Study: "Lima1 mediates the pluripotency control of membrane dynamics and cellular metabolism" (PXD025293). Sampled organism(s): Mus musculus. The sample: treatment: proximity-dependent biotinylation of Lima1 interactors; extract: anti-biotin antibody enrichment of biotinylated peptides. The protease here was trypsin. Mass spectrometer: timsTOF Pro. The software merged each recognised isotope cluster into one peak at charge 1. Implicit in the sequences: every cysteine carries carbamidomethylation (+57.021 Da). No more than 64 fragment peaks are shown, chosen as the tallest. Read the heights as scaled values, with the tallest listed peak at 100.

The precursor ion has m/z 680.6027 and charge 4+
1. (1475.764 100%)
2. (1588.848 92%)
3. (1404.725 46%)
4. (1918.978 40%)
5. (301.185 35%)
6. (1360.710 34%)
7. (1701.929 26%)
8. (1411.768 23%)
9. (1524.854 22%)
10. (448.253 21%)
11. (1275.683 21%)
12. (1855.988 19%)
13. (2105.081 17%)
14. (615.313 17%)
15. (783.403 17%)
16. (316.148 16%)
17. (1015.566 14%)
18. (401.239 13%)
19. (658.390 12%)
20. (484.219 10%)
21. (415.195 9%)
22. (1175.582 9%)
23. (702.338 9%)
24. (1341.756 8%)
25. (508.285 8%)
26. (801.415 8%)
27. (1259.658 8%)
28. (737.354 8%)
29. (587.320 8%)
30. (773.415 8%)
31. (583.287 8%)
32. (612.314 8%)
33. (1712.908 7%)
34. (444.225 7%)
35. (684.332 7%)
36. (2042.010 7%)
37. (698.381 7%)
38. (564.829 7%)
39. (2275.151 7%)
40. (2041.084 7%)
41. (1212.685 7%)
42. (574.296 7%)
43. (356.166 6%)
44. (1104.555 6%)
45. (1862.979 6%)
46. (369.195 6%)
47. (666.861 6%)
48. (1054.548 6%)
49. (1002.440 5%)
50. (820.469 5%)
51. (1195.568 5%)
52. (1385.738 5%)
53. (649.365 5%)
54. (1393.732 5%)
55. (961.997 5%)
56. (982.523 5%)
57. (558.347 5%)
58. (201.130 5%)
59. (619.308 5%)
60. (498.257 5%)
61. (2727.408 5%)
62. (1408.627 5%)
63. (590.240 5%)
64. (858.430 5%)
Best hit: SIDIWSVGCILAEM(+15.99)LSNRPIFPGK (99%)
Formula: C122H195N31O35S2 | Error: -2.1 ppm | Share of listed intensity explained: 69% | Bonds covered: 15 of 23 | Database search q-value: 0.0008 | Measured neutral mass: 2718.382 Da
Marked peaks: 301.19 y3; 316.15 b3; 415.20 DIW internal; 444.23 GCIL internal; 448.25 y4; 508.29 y9^2; 564.83 y10^2; 587.32 a5; 615.31 b5; 658.39 y6; 684.33 b6-H2O; 702.34 b6; 773.42 a7; 783.40 b7-H2O; 801.42 b7; 858.43 b8; 1015.57 y9; 1275.68 y11; 1404.73 y12; 1411.77 y13-CH4SO; 1475.76 y13; 1524.85 y14-CH4SO; 1588.85 y14; 1701.93 y15; 1918.98 y17; 2041.08 y19-CH4SO; 2105.08 y19